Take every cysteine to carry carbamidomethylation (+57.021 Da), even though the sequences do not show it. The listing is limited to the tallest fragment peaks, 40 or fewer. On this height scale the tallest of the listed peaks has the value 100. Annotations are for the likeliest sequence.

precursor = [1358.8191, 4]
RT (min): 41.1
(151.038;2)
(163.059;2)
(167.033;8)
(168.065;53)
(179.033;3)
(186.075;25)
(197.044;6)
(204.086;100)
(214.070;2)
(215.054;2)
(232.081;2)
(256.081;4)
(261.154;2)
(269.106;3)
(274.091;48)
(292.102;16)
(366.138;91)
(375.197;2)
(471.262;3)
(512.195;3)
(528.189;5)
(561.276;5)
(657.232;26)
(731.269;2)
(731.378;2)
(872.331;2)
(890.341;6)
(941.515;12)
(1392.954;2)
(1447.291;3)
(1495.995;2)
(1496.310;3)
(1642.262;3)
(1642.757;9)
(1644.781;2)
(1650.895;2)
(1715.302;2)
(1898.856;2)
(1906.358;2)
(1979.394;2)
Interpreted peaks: -
Proposed sequence: no peptide assigned
Observed mass: 5431.247 Da

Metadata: Proteins were digested with trypsin. Ions fragmented via HCD.